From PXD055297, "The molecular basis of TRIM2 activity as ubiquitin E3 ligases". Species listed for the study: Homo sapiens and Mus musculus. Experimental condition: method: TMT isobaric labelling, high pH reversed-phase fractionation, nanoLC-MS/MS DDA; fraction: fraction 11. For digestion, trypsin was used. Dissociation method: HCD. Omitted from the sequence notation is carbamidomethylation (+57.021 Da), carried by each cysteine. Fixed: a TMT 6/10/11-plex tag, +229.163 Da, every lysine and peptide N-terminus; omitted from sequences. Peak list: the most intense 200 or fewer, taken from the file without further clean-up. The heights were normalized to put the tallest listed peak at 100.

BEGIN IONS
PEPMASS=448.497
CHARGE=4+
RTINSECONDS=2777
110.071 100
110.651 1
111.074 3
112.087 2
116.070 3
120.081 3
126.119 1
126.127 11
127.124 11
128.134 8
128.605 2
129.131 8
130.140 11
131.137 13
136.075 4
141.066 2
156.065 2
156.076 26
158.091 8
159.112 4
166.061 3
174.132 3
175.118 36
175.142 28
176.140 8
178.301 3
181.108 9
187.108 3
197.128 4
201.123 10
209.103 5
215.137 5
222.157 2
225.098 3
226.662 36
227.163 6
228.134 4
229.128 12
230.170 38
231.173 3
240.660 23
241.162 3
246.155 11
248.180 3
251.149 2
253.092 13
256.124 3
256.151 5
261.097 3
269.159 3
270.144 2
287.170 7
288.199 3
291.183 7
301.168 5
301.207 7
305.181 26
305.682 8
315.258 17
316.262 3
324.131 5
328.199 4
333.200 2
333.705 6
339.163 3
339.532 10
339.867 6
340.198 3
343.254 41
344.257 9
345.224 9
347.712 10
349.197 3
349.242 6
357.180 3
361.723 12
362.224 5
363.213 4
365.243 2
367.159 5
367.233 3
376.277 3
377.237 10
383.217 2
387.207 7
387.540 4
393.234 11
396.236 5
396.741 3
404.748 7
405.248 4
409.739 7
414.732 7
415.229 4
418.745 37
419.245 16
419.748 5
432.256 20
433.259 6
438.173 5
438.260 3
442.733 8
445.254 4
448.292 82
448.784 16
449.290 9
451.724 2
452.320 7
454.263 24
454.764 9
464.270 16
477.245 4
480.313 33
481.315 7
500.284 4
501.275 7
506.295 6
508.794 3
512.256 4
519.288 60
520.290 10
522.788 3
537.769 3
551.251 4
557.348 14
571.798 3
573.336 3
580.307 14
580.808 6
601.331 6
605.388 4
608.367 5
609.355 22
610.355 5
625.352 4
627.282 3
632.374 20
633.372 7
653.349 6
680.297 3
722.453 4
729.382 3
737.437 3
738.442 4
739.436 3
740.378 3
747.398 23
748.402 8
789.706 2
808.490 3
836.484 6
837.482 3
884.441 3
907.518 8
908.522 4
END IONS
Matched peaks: 175.12 = y1; 246.16 = y2; 345.22 = y3; 432.26 = y4; 519.29 = y5; 632.37 = y6; 747.40 = y7; 442.73 = y8^2+; 357.18 = y10^3+; 343.25 = b1; 480.31 = b2; 240.66 = b2^2+; 609.36 = b3; 305.18 = b3^2+; 361.72 = b4^2+; 836.48 = b5; 418.75 = b5^2+; 907.52 = b6; 454.26 = b6^2+; 522.79 = b7^2+; 580.31 = b8^2+; 387.21 = b8^3+; 158.09 = y1-17; 229.13 = y2-17; 328.20 = y3-17; 501.28 = y5-18; 729.38 = y7-18; 409.74 = b5-18^2+; 445.25 = b6-18^2+; 571.80 = b8-17^2+; 315.26 = a1; 452.32 = a2; 808.49 = a5; 159.11 = internal SV-28; 181.11 = internal AH-28; 187.11 = internal SV; 201.12 = internal LS; 209.10 = internal AH; 225.10 = internal HD-28; 228.13 = internal LN; 253.09 = internal HD; 324.13 = internal AHD; 438.17 = internal NAHD; 110.07 = immonium H; 112.09 = immonium R-17; 230.17 = intact tag; 126.12 = reporter ion; 126.13 = reporter ion; 127.12 = reporter ion; 128.13 = reporter ion; 129.13 = reporter ion; 130.14 = reporter ion; 131.14 = reporter ion; 111.07 = immonium H iso1; 231.17 = intact tag iso1; 241.16 = b2^2+ iso1; 305.68 = b3^2+ iso1; 316.26 = a1 iso1; 344.26 = b1 iso1; 362.22 = b4^2+ iso1; 387.54 = b8^3+ iso1; 419.25 = b5^2+ iso1; 419.75 = b5^2+ iso2; 433.26 = y4 iso1; 454.76 = b6^2+ iso1; 481.32 = b2 iso1; 520.29 = y5 iso1; 580.81 = b8^2+ iso1; 610.36 = b3 iso1; 633.37 = y6 iso1; 748.40 = y7 iso1; 837.48 = b5 iso1; 908.52 = b6 iso1
Candidate sequences:
1. LHELNAHDLSSVAR (99%)
Modified residues: only the fixed ones; Elemental formula: C74[13C]4H128N23[15N]O24; Calculated mass: 1789.9638 Da; Backbone bonds with an ion: 13 of 13; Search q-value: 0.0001; Organism: Mus musculus